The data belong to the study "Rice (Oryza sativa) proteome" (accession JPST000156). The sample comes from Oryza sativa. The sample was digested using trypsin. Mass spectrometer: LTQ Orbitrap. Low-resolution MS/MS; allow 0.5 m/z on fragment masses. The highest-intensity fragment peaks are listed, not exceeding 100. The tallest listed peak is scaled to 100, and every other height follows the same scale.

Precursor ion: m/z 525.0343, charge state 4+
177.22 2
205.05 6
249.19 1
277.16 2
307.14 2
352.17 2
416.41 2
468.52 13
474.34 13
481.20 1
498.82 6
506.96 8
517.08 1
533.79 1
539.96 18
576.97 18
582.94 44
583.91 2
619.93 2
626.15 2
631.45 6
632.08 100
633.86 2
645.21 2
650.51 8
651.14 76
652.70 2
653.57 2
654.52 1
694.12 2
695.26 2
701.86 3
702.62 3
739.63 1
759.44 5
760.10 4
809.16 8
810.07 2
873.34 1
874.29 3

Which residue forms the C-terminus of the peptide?
R, arginine.

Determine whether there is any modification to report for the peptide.
No modification to report.

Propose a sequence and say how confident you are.
FGFEVDTLRPIKYDQIR (confidence 99%)

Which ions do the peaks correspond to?
205.05 = b2, 506.96 = y12(3+), 539.96 = y13(3+), 576.97 = y14-18(3+) or y14-17(3+), 582.94 = y14(3+), 632.08 = y15(3+), 651.14 = y10(2+) or y16(3+), 695.26 = b6, 701.86 = y11(2+), 759.44 = y12(2+), 809.16 = y13(2+)

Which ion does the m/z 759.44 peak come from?
You are looking at y12(2+) at m/z 759.44, which corresponds to the last 12 residues (DTLRPIKYDQIR), charge 2+.

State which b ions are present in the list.
b2 and b6.

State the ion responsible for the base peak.
The identity of the m/z 632.08 peak is y15(3+): the last 15 residues (FEVDTLRPIKYDQIR), charge 3+.

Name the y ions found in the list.
y11, y12, y13, y14 and y15.